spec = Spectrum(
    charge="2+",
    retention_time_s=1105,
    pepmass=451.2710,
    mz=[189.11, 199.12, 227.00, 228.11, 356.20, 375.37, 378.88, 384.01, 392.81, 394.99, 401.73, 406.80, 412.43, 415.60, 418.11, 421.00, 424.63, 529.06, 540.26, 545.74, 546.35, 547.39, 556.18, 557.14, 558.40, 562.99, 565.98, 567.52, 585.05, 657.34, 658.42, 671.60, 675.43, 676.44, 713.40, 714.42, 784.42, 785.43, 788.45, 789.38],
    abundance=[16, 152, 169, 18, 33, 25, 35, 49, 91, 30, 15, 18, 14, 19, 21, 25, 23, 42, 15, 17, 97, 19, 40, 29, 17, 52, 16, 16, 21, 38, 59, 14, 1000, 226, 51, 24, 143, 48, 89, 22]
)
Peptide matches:
1. ILEKTQAV	99%
Modifications: none
Theoretical neutral mass: 900.5280 Da
Backbone bonds with an ion: 6 of 7
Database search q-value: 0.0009
Protein: Coagulation factor XI (F11, P03951)
Specificity: one end was not made by the enzyme
Explained peaks: y2 at 189.11; a2 at 199.12; b2 at 227.00; b3 at 356.20; b7++ at 392.81; y4 at 418.11; y5 at 546.35; y5 iso1 at 547.39; y6-H2O at 657.34; y6-NH3 at 658.42; y6 at 675.43; y6 iso1 at 676.44; b6 at 713.40; b6 iso1 at 714.42; b7 at 784.42; b7 iso1 at 785.43; y7 at 788.45; y7 iso1 at 789.38

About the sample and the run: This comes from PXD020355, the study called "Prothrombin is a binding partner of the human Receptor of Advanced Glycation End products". The sample was obtained from Homo sapiens. The sample: material: plasma; extract: pull-down eluate, SDS-PAGE gel band, trypsin and chymotrypsin in-gel digest; fraction: gel spot 36. Proteolysis was carried out with trypsin. Fragmentation: CID; instrument: LTQ Orbitrap. Fragment m/z values are accurate only to about 0.5.